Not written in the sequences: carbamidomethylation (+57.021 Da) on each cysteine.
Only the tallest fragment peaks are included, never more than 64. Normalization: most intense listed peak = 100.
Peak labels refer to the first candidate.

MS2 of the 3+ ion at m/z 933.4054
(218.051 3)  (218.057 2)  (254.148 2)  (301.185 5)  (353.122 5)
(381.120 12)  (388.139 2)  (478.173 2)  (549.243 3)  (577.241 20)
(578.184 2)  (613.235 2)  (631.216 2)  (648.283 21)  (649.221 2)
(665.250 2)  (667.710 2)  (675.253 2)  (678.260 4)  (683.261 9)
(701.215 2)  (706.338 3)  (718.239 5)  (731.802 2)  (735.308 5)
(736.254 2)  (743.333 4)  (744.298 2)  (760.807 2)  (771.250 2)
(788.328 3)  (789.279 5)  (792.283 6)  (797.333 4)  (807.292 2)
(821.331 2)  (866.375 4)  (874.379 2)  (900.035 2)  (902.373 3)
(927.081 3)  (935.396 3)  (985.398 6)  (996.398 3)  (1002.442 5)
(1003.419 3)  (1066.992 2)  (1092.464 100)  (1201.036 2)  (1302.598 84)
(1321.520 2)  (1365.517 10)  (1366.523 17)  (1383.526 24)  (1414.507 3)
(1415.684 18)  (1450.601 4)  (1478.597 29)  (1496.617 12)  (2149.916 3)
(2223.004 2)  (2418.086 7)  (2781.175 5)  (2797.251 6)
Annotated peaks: 301.185 is y(3); 706.338 is y(6); 866.375 is y(7); 1092.464 is y(9); 1302.598 is y(11); 1415.684 is y(12); 2418.086 is y(22); 218.057 is b(2); 381.120 is b(3); 478.173 is b(4); 577.241 is b(5); 648.283 is b(6); 735.308 is b(7); 996.398 is b(9); 1383.526 is b(13); 1496.617 is b(14); 1201.036 is y(22)-NH3^2; 1365.517 is b(13)-H2O; 1478.597 is b(14)-H2O; 353.122 is a(3); 549.243 is a(5); 792.283 is internal PECFEE
Assignment: CGYPVASTCNDGTLPIPECFEEPGK
Confidence: near certain, 99%
Mods: only the fixed ones
Monoisotopic mass: 2797.2034 Da
Explained intensity: 73%
Cleavages seen: 13 of 24

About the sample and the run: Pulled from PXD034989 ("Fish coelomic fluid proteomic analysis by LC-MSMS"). Digestion of the proteins employed trypsin. The instrument used was timsTOF Pro.